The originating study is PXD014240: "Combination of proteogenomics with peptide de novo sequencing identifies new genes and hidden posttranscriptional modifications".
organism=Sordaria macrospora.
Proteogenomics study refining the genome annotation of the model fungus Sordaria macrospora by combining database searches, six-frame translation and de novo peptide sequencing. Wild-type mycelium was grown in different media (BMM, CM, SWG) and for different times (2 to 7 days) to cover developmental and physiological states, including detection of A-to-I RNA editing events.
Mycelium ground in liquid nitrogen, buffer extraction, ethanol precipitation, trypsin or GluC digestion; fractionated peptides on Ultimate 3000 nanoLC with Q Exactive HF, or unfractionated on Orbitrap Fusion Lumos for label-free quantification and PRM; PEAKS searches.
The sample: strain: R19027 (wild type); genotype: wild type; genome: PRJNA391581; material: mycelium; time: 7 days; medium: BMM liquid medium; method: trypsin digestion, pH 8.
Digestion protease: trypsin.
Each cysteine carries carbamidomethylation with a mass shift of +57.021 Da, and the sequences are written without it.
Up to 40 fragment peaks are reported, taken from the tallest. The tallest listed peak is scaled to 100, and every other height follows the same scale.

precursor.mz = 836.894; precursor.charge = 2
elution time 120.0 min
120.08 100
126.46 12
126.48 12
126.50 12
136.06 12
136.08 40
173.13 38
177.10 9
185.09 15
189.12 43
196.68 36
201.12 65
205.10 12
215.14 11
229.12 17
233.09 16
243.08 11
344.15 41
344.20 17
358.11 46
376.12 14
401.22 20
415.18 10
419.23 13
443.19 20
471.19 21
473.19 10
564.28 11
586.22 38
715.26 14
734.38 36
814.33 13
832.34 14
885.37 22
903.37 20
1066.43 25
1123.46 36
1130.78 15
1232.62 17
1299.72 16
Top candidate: EMDLDEVAYGFLTVA - 90%
Chemical formula: C75H113N15O26S | Calculated monoisotopic mass: 1671.7702 Da | Share of listed intensity explained: 72% | Protein match: 5-oxoprolinase (SMACR_03136, A0A8S8ZXX1) | Position in protein: 472-486 | Species: Sordaria macrospora | Neutral mass: 1671.773 Da | Cleavage: one end was not made by the enzyme | Residues whose order the peaks leave open: E1-D3, L4-V7, F11-T13, V14-A15
Fragment assignments: 120.08 is imm(F); 201.12 is int(TV); 358.11 is b3-H2O; 189.12 is y2; 344.15 is int(DLD); 136.08 is imm(Y); 586.22 is b5-H2O; 173.13 is int(TV-CO); 1123.46 is b10; 1066.43 is b9; 885.37 is b8-H2O; 471.19 is b4-H2O; 903.37 is b8; 229.12 is int(DL); 233.09 is a2; 832.34 is b7; 715.26 is b6-H2O; 376.12 is b3; 814.33 is b7-H2O; 419.23 is int(GFLT); 205.10 is int(GF); 215.14 is int(LT); 243.08 is b2-H2O; 415.18 is int(DEVA); 177.10 is int(GF-CO)